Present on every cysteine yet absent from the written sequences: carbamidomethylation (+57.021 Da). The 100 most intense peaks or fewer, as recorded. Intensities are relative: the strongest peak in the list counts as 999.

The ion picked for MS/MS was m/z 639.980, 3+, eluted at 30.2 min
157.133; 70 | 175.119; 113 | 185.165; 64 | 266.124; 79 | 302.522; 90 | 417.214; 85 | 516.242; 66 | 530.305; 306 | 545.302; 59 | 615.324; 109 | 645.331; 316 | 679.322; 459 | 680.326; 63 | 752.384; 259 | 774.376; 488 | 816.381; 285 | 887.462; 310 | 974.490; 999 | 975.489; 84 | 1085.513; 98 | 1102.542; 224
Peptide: M[+15.9949]REVFHQSLEDLQNR 99%
Modifications: oxidation on M1 | Molecular formula: C80H128N26O27S | Backbone bonds with an ion: 9 of 14 | Neutral mass: 1916.918 Da | Order not shown by the fragments: M1-F5, Q13-N14
Ion assignments: y1 175.119 | int. HQ 266.124 | y3 417.214 | b8++ 516.242 | y4 530.305 | b5-CH4SO 615.324 | y5 645.331 | b5 679.322 | b5 M+1 680.326 | b6-CH4SO 752.384 | y6 774.376 | b6 816.381 | y7 887.462 | y8 974.490 | y8 M+1 975.489 | y9-NH3 1085.513 | y9 1102.542

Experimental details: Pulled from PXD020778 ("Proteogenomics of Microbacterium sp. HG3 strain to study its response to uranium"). Sample origin: Microbacterium sp. The peptides come from proteins digested with trypsin. Data were collected on Q Exactive HF.